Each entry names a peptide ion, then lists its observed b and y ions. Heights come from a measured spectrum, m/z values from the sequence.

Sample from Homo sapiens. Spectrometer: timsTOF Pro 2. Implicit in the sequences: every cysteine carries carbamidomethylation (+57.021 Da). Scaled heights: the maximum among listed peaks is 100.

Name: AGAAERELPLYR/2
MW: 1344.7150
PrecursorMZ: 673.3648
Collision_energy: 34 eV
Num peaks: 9
338.182 100 y2+
400.183 73 b5+
548.319 66 y4+
556.284 67 b6+
661.403 24 y5+
790.446 23 y6+
798.410 54 b8+
1008.547 31 b10+
1171.611 51 b11+

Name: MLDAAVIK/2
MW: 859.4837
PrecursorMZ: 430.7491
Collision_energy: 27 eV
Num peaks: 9
260.197 10 y2+
359.265 8 y3+
360.159 3 b3+
430.302 16 y4+
431.196 9 b4+
501.340 19 y5+
502.233 4 b5+
616.366 100 y6+
729.451 60 y7+

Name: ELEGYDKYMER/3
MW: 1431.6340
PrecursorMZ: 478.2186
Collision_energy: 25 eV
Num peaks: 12
299.636 81 y4++
304.162 34 y2+
421.197 46 y6++
435.202 99 y3+
499.727 58 b8++
502.729 71 y7++
531.240 50 y8++
595.761 78 y9++
598.265 100 y4+
652.303 9 y10++
726.360 50 y5+
841.387 12 y6+

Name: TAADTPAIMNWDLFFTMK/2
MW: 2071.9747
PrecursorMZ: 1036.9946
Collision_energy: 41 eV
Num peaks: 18
244.129 17 b3+
359.156 33 b4+
379.201 29 y3+
460.204 72 b5+
526.269 39 y4+
557.257 30 b6+
628.294 29 b7+
673.338 32 y5+
741.378 100 b8+
786.422 15 y6+
872.418 19 b9+
901.449 40 y7+
986.461 31 b10+
1087.528 12 y8+
1201.571 16 y9+
1332.612 27 y10+
1445.696 17 y11+
1613.786 33 y13+

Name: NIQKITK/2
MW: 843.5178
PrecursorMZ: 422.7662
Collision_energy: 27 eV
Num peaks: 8
248.160 21 y2+
356.193 18 b3+
361.245 23 y3+
489.340 70 y4+
597.372 89 b5+
617.398 100 y5+
698.420 15 b6+
730.482 29 y6+

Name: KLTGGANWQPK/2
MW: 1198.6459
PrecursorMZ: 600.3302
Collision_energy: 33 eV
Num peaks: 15
242.186 89 b2+
244.166 86 y2+
372.224 50 y3+
400.255 83 b4+
528.314 49 b6+
558.303 22 y4+
642.357 76 b7+
672.346 85 y5+
800.405 38 y7+
828.436 72 b8+
857.426 100 y8+
956.495 98 b9+
958.474 82 y9+
1053.548 24 b10+
1071.558 86 y10+